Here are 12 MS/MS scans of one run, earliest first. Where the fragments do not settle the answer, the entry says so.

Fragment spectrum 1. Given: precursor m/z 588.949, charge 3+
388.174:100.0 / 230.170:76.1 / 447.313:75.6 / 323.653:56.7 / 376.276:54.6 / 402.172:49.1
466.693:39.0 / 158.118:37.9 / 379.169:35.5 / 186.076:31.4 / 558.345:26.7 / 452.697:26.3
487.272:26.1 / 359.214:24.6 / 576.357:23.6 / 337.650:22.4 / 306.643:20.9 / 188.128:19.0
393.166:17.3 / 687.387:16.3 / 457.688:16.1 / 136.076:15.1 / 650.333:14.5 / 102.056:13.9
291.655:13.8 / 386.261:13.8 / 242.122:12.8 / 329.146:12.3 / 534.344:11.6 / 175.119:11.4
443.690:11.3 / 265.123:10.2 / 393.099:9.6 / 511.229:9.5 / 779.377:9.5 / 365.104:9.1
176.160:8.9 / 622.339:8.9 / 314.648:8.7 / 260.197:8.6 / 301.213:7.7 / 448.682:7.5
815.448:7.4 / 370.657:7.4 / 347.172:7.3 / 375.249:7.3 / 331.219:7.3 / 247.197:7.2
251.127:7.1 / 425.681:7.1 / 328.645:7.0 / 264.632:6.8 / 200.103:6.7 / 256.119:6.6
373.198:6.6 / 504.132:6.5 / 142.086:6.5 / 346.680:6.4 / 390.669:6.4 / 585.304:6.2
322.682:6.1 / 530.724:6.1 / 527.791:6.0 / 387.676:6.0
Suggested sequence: not identified
Measured neutral mass: 1763.825 Da

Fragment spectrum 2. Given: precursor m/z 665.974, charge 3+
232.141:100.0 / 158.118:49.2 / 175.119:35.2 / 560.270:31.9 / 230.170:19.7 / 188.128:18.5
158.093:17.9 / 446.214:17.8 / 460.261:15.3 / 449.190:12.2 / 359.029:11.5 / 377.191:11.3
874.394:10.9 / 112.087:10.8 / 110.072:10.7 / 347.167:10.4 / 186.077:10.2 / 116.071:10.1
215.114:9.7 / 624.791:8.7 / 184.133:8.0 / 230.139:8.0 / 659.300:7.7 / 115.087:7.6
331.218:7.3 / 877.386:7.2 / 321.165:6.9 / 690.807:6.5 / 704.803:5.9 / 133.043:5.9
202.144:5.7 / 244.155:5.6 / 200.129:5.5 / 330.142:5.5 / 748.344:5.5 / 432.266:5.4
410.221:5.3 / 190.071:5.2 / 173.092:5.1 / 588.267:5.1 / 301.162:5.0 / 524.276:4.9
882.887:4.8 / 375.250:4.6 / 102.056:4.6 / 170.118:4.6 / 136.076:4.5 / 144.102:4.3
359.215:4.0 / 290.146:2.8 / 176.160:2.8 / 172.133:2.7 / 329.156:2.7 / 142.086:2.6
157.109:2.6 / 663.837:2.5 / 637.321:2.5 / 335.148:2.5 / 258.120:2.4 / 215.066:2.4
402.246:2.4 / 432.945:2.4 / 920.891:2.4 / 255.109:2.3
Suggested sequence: [+229.1629]-TEC[+57.0215]RDIDEC[+57.0215]LQN[+0.9840]GR
Conf.: 0.99
Modified residues: a TMT 6/10/11-plex tag on the N-terminus, carbamidomethylation on C3, carbamidomethylation on C9 and deamidation on N12
Molecular formula: C75[13C]4H131N24[15N]O31S2
Explained intensity: 55%
Measured neutral mass: 1994.900 Da
Order not fixed by the main ion series: C3-D5, I6-D7, L10-Q11
Annotation:
  102.056 immonium E
  112.087 immonium R-NH3
  133.043 immonium C(cam)
  157.109 y1-H2O
  158.093 y1-NH3
  175.119 y1
  215.114 y2-NH3
  230.170 tag ion
  232.141 y2
  329.156 y3-H2O
  330.142 y3-NH3
  331.218 b1
  347.167 y3
  432.266 a2
  446.214 b5++
  460.261 b2
  560.270 b7++
  624.791 b8++
  704.803 b9++
  748.344 y6
  874.394 b5-NH3
  877.386 y7
  882.887 b12++

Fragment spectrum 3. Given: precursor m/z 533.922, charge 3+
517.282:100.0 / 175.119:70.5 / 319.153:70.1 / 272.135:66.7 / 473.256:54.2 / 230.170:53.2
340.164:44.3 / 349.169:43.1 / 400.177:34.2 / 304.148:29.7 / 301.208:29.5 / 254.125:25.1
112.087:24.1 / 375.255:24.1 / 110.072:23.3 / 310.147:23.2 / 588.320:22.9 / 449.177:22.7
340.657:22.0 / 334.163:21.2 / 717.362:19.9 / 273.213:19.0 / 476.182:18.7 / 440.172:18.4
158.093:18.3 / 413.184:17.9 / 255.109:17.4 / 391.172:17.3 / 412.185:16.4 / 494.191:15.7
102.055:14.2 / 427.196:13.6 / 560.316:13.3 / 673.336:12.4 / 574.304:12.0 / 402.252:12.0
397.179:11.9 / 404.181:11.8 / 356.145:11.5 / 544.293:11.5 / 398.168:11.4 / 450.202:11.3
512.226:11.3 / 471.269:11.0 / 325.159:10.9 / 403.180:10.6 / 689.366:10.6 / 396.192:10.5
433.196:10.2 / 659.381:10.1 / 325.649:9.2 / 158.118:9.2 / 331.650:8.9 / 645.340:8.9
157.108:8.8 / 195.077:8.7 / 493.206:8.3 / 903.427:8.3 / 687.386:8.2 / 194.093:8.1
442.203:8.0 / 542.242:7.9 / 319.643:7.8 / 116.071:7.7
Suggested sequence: [+229.1629]-ATDAEADVASLNR with a calcium ion in place of two protons (+37.947 Da) (unlocalised)
Conf.: 0.90
Measured neutral mass: 1598.744 Da
Annotation:
  102.055 immonium E
  112.087 immonium R-NH3
  157.108 y1-H2O
  158.093 y1-NH3
  175.119 y1
  230.170 tag ion
  272.135 y2-NH3
  273.213 a1
  301.208 b1
  398.168 y7-NH3++
  402.252 b2
  433.196 y8-H2O++
  442.203 y8++
  471.269 y4-H2O
  517.282 b3
  542.242 y10++
  560.316 y5
  588.320 b4
  659.381 y6
  689.366 a5
  717.362 b5

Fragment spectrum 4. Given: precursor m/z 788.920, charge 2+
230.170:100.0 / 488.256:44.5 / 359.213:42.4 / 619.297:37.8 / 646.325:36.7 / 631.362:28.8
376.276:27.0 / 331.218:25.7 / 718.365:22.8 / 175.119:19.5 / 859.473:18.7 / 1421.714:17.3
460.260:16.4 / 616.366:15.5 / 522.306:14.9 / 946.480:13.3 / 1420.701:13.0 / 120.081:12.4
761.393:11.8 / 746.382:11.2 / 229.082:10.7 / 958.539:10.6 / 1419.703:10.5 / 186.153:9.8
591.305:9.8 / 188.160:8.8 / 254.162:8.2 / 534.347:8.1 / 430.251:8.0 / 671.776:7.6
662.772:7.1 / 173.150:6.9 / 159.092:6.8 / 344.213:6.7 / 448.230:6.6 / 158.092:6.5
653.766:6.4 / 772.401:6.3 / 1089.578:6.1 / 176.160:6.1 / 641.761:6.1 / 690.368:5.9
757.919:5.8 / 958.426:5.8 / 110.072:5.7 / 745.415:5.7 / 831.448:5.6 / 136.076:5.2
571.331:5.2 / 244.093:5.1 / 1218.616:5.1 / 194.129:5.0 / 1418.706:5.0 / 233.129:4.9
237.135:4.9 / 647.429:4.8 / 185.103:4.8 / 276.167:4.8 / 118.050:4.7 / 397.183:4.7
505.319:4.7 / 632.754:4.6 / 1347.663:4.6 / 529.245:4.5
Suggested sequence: [+229.1629]-EEMVLDD[-18.0106]SAK[+229.1629]
Conf.: 0.90
Modified residues: a TMT 6/10/11-plex tag on the N-terminus, dehydration on D7 and a TMT 6/10/11-plex tag on K10
Molecular formula: C62[13C]8H115N13[15N]2O23S
Explained intensity: 54%
Measured neutral mass: 1575.825 Da
Order not fixed by the main ion series: S8-A9
Annotation:
  230.170 tag ion
  331.218 a1
  359.213 b1
  376.276 y1
  460.260 a2
  488.256 b2
  534.347 y3
  591.305 a3
  619.297 b3
  631.362 y4
  690.368 a4
  718.365 b4
  746.382 y5
  831.448 b5
  859.473 y6
  946.480 b6
  958.539 y7
  1089.578 y8
  1218.616 y9

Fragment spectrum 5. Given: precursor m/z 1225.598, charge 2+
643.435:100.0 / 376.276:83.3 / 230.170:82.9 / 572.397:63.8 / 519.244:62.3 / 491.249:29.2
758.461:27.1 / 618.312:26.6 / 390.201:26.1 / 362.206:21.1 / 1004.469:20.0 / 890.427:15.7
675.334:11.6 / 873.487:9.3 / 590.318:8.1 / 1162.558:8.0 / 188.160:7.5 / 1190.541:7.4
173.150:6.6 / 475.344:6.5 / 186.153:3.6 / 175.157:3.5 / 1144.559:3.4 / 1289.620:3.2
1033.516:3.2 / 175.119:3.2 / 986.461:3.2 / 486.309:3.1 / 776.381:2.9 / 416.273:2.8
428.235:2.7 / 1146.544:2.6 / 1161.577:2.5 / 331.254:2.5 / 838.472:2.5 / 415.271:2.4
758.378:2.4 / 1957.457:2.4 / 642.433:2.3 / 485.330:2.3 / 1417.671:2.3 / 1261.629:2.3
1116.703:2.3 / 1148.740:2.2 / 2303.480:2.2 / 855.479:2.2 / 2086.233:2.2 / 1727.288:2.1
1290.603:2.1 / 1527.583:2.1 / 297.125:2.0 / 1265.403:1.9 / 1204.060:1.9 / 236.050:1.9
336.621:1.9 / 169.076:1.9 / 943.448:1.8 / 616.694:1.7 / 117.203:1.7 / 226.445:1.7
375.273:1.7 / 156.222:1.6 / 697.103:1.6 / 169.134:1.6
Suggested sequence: [+229.1629]-C[+57.0215]EVGTNNWVQC[+57.0215]N[+0.9840]DAPVK[+229.1629]
Conf.: 0.99
Modified residues: a TMT 6/10/11-plex tag on the N-terminus, carbamidomethylation on C1, carbamidomethylation on C11, deamidation on N12 and a TMT 6/10/11-plex tag on K17
Molecular formula: C98[13C]8H166N26[15N]2O34S2
Explained intensity: 87%
Measured neutral mass: 2449.181 Da
Order not fixed by the main ion series: none
Annotation:
  230.170 tag ion
  362.206 a1
  376.276 y1
  390.201 b1
  475.344 y2
  491.249 a2
  519.244 b2
  572.397 y3
  590.318 a3
  618.312 b3
  643.435 y4
  675.334 b4
  758.378 b5-H2O
  758.461 y5
  776.381 b5
  855.479 y6-H2O
  873.487 y6
  890.427 b6
  986.461 b7-H2O
  1004.469 b7
  1033.516 y7
  1144.559 y8-NH3
  1161.577 y8
  1162.558 a8
  1190.541 b8
  1289.620 b9
  1417.671 b10

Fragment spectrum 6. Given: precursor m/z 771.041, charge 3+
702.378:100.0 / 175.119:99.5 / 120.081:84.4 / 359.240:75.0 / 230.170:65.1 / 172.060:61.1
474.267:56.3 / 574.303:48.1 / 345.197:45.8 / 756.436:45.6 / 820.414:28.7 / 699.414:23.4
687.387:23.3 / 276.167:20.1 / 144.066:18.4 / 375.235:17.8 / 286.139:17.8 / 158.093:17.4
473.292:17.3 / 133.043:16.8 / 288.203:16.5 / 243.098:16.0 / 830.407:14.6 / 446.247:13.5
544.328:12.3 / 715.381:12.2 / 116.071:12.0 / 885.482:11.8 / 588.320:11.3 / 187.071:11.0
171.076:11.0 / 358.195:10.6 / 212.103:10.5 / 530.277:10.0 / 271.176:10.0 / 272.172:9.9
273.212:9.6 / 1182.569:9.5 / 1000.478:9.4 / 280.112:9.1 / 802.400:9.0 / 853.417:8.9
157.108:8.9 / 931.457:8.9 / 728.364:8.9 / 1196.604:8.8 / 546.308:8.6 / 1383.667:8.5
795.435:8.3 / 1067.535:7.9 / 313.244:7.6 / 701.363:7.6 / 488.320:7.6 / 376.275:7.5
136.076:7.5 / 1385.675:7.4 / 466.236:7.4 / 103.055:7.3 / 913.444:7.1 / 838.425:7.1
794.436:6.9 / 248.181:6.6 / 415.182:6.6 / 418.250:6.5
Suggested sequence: [+229.1629]-AADK[+100.0160]DTC[+57.0215]FSTEGPNLVTR
Conf.: 0.90
Modified residues: a TMT 6/10/11-plex tag on the N-terminus, succinylation on K4 and carbamidomethylation on C7
Molecular formula: C94[13C]4H156N25[15N]O36S
Explained intensity: 40%
Measured neutral mass: 2310.101 Da
Order not fixed by the main ion series: A1-K4, C7-T10, P13-N14
Annotation:
  120.081 immonium F
  133.043 immonium C(cam)
  157.108 y1-H2O
  158.093 y1-NH3
  175.119 y1
  230.170 tag ion
  273.212 a1
  276.167 y2
  358.195 b4++
  375.235 y3
  415.182 internal ADK[+100.0160]
  466.236 b6++
  488.320 y4
  687.387 a4
  699.414 y6
  715.381 b4
  756.436 y7
  830.407 b5
  885.482 y8
  913.444 b6-H2O
  931.457 b6

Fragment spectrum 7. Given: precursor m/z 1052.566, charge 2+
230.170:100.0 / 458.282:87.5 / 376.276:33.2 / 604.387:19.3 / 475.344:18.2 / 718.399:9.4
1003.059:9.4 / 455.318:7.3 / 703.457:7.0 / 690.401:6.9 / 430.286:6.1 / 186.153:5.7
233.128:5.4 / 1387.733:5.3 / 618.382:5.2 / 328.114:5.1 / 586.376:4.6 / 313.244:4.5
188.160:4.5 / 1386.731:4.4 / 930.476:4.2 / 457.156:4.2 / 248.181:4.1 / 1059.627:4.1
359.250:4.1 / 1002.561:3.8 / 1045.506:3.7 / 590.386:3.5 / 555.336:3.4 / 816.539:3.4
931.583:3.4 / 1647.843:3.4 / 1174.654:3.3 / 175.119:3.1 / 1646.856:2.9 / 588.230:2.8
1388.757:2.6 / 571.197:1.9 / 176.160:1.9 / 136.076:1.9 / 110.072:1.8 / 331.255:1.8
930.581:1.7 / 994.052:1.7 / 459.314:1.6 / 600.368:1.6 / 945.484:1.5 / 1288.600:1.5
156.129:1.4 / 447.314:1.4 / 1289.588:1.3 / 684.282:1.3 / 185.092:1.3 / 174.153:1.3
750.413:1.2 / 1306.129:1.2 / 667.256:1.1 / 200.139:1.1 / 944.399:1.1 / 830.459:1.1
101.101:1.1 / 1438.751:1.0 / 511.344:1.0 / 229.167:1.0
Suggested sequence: [+229.1629]-K[+100.0160]PYPDDENLVEVK[+229.1629]
Conf.: 0.90
Modified residues: a TMT 6/10/11-plex tag on the N-terminus, succinylation on K1 and a TMT 6/10/11-plex tag on K13
Molecular formula: C89[13C]8H152N18[15N]2O31
Explained intensity: 79%
Measured neutral mass: 2103.117 Da
Order not fixed by the main ion series: P4-D5
Annotation:
  136.076 immonium Y
  230.170 tag ion
  328.114 internal PDD
  359.250 y1-NH3
  376.276 y1
  430.286 a1
  457.156 internal PDDE
  458.282 b1
  475.344 y2
  555.336 b2
  571.197 internal PDDEN
  586.376 y3-H2O
  588.230 internal PYPDD
  604.387 y3
  684.282 internal PDDENL
  690.401 a3
  703.457 y4
  718.399 b3
  816.539 y5
  930.476 b5
  930.581 y6
  1045.506 b6
  1059.627 y7
  1174.654 y8
  1288.600 b8
  1386.731 y10
  1387.733 y10 iso1
  1646.856 y12

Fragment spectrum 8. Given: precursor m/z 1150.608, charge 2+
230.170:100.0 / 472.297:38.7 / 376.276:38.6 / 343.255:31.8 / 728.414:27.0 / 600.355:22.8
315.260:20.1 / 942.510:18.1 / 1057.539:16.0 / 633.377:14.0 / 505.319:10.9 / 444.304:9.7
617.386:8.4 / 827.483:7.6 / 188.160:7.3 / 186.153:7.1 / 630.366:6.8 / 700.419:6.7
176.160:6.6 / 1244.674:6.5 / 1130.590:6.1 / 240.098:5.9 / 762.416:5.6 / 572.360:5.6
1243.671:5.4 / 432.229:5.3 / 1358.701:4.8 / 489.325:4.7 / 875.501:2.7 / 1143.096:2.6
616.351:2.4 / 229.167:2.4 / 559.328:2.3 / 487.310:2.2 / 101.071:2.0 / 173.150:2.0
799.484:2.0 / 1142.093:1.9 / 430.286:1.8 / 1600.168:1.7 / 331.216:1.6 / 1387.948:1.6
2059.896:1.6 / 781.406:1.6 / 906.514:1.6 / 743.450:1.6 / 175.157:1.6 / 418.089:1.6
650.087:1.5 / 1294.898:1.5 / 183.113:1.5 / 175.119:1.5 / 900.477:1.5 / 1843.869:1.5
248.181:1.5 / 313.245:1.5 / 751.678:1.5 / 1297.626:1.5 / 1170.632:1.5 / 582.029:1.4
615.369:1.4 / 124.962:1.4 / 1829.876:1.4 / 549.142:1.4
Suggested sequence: [+229.1629]-LEQQVDDLEGS[-18.0106]LEQEK[+229.1629]
Conf.: 0.60
Next best: [+229.1629]-LEQQVDDLE[-18.0106]GSLEQEK[+229.1629] - 0.30
Measured neutral mass: 2299.201 Da
Annotation for the leading candidate:
  101.071 immonium Q
  183.113 internal S[-18.0106]L
  230.170 tag ion
  315.260 a1
  343.255 b1
  376.276 y1
  444.304 a2
  472.297 b2
  487.310 y2-H2O
  505.319 y2
  572.360 a3
  600.355 b3
  615.369 y3-H2O
  616.351 y3-NH3
  633.377 y3
  700.419 a4
  728.414 b4
  762.416 y4
  799.484 a5
  827.483 b5
  875.501 y5
  942.510 b6
  1057.539 b7
  1130.590 y8
  1142.093 precursor-NH3++
  1243.671 y9
  1244.674 y9 iso1
  1358.701 y10

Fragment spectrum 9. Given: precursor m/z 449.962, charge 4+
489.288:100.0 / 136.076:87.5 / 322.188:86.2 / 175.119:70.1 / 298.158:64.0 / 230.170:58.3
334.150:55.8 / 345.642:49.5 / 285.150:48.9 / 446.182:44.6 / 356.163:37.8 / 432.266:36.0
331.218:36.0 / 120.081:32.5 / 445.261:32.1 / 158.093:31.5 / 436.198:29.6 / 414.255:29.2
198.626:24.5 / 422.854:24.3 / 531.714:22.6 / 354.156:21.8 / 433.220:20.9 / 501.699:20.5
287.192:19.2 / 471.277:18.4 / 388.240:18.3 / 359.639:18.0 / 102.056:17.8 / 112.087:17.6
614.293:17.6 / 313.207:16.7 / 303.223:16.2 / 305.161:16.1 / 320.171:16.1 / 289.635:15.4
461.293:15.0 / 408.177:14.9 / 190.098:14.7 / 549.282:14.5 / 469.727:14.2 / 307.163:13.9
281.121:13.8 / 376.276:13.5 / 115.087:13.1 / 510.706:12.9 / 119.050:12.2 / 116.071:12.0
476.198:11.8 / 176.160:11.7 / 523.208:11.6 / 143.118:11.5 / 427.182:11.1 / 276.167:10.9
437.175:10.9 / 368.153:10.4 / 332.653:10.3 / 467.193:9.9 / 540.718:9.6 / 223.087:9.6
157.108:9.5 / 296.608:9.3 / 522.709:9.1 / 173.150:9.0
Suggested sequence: [+229.1629]-TTGLDEGLEYEFR and a calcium ion in place of two protons (+37.947 Da), position not fixed by the fragments
Conf.: 0.90
Measured neutral mass: 1795.819 Da
Annotation:
  102.056 immonium E
  112.087 immonium R-NH3
  120.081 immonium F
  136.076 immonium Y
  157.108 y1-H2O
  158.093 y1-NH3
  175.119 y1
  230.170 tag ion
  303.223 a1
  305.161 y2-NH3
  322.188 y2
  331.218 b1
  414.255 b2-H2O
  432.266 b2
  433.220 y3-H2O
  461.293 a3
  467.193 y7-H2O++
  471.277 b3-H2O
  476.198 y7++
  489.288 b3
  531.714 y8-H2O++
  540.718 y8++
  614.293 y4

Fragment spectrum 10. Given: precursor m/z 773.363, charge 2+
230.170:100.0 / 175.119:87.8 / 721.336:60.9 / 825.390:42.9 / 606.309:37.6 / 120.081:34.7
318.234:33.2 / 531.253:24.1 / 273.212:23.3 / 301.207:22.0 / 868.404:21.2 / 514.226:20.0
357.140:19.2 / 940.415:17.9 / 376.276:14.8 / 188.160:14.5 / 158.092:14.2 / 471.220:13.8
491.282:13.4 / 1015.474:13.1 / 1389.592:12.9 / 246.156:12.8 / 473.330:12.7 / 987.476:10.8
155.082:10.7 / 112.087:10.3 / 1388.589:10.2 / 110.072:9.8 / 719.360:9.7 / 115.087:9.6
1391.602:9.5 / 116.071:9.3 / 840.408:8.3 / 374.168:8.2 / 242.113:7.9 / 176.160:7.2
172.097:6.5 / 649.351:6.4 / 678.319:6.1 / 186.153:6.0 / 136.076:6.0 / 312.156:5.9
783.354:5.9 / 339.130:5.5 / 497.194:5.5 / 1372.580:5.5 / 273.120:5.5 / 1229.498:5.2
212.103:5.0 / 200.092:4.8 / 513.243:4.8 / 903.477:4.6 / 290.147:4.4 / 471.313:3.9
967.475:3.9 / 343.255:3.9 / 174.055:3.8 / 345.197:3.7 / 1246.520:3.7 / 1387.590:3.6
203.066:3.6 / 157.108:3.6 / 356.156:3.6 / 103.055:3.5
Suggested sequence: [+229.1629]-AW[+3.9949]DDFFPGSDR
Conf.: 0.90
Modified residues: a TMT 6/10/11-plex tag on the N-terminus and oxidation to kynurenine on W2
Molecular formula: C67[13C]4H97N16[15N]O22
Explained intensity: 68%
Measured neutral mass: 1544.711 Da
Order not fixed by the main ion series: P7-S9
Annotation:
  112.087 immonium R-NH3
  120.081 immonium F
  155.082 internal PG
  157.108 y1-H2O
  158.092 y1-NH3
  175.119 y1
  203.066 internal SD
  230.170 tag ion
  242.113 internal PGS
  273.120 y2-NH3
  273.212 a1
  290.147 y2
  301.207 b1
  357.140 internal PGSD
  491.282 b2
  513.243 y5-H2O
  514.226 y5-NH3
  531.253 y5
  606.309 b3
  678.319 y6
  721.336 b4
  825.390 y7
  840.408 a5
  868.404 b5
  940.415 y8
  987.476 a6
  1015.474 b6

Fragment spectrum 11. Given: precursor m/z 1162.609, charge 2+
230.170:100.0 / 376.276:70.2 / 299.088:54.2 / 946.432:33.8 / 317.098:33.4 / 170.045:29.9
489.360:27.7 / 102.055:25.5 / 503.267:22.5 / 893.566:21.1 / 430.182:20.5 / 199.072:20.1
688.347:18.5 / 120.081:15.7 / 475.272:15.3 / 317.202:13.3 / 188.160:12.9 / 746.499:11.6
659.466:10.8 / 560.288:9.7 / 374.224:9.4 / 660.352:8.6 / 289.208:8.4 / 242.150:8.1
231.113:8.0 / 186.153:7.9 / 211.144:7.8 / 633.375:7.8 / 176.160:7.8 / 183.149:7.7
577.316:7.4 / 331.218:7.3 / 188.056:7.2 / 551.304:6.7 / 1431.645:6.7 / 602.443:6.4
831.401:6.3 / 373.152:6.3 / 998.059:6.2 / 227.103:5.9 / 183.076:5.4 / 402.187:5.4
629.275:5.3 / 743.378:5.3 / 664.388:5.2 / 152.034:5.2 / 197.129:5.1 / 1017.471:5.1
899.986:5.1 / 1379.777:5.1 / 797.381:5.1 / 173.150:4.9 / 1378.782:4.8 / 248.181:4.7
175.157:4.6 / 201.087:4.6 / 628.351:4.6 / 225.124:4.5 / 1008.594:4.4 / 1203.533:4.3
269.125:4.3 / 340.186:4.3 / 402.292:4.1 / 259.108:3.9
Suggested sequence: [+229.1629]-SGEGQE[+14.0157]DAGELDFSGLLK[+229.1629]
Conf.: 0.90
Modified residues: a TMT 6/10/11-plex tag on the N-terminus, methylation on E6 and a TMT 6/10/11-plex tag on K18
Molecular formula: C95[13C]8H164N22[15N]2O36
Explained intensity: 56%
Measured neutral mass: 2323.203 Da
Order not fixed by the main ion series: G9-E10
Annotation:
  102.055 immonium E
  120.081 immonium F
  230.170 tag ion
  289.208 a1
  317.202 b1
  374.224 b2
  376.276 y1
  475.272 a3
  489.360 y2
  503.267 b3
  560.288 b4
  602.443 y3
  659.466 y4
  660.352 a5
  688.347 b5
  746.499 y5
  831.401 b6
  893.566 y6
  946.432 b7
  1008.594 y7
  1017.471 b8
  1203.533 b10
  1378.782 y11
  1379.777 y11 iso1
  1431.645 b12

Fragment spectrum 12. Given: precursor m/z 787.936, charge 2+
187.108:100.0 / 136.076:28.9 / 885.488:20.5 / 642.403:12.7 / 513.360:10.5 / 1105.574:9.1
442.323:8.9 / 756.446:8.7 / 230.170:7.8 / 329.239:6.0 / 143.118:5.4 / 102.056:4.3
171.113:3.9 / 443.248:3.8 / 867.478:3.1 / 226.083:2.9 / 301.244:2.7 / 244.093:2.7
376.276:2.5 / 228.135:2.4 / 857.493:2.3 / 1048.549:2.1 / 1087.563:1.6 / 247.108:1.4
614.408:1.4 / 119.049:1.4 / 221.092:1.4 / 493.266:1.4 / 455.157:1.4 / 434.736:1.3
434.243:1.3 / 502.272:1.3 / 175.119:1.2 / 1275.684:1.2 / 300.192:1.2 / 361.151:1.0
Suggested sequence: [+229.1629]-VLAENEYGIGLPA
Conf.: 0.99
Modified residues: a TMT 6/10/11-plex tag on the N-terminus
Molecular formula: C69[13C]4H116N15[15N]O22
Explained intensity: 93%
Measured neutral mass: 1573.857 Da
Order not fixed by the main ion series: I9-G10, P12-A13
Annotation:
  102.056 immonium E
  136.076 immonium Y
  143.118 internal GI-CO
  171.113 internal GI
  187.108 y2
  221.092 internal YG
  226.083 internal EN-H2O
  228.135 internal GIG
  230.170 tag ion
  244.093 internal EN
  300.192 y3
  301.244 a1
  329.239 b1
  442.323 b2
  513.360 b3
  614.408 a4
  642.403 b4
  756.446 b5
  857.493 a6
  867.478 b6-H2O
  885.488 b6
  1048.549 b7
  1087.563 b8-H2O
  1105.574 b8
  1275.684 b10

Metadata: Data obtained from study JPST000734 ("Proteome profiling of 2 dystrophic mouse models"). The sample originates from Mus musculus. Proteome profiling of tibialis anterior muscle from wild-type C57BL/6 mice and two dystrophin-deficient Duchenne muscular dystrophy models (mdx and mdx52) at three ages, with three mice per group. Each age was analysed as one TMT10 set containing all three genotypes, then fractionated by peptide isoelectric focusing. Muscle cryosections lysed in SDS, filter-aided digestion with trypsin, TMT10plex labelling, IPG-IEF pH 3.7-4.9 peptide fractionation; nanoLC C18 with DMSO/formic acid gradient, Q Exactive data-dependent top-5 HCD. The sample: strain: C57BL/6 background; material: tibialis anterior muscle; health: mixed: healthy and Duchenne muscular dystrophy models; time: 80 weeks of age; multiplexed genotypes: wild type, mdx, mdx52 (3 mice each); fraction: IEF fraction 09. Digestion protease: trypsin. Measured on Q Exactive (HCD).